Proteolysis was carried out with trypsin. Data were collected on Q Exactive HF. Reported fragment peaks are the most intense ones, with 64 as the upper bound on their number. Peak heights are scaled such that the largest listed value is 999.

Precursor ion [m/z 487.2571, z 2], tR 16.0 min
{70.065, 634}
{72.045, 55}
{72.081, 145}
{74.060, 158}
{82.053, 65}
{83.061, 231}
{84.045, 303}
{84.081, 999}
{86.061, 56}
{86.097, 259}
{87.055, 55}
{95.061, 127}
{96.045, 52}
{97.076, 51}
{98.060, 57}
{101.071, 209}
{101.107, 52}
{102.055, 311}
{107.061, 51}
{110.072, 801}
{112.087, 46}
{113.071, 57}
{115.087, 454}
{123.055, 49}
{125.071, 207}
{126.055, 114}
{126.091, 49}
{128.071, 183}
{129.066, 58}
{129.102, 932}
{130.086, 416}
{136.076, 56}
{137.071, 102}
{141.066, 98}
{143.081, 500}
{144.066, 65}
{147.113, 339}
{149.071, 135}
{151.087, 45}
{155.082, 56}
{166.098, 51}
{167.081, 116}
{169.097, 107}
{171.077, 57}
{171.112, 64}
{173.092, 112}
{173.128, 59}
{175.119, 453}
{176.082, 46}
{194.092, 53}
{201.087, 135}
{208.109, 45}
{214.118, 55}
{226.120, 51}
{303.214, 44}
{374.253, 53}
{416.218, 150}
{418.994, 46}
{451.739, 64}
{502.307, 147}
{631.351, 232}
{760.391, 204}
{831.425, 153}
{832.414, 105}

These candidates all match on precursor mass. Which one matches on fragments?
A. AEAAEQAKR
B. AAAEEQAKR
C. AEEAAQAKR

The answer is B. Looking at matched b and y ions, we get 7 for A, 11 for B and 6 for C.

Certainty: 99%
Matched peaks: 84.045 imm E-H2O, 84.081 imm K-NH3, 101.071 imm Q, 101.107 imm K, 102.055 imm E, 112.087 imm R-NH3, 115.087 a2+, 125.071 b2-H2O+, 143.081 b2+, 175.119 y1+, 214.118 b3+, 303.214 y2+, 374.253 y3+, 416.218 y7++, 451.739 y8++, 502.307 y4+, 631.351 y5+, 760.391 y6+, 831.425 y7+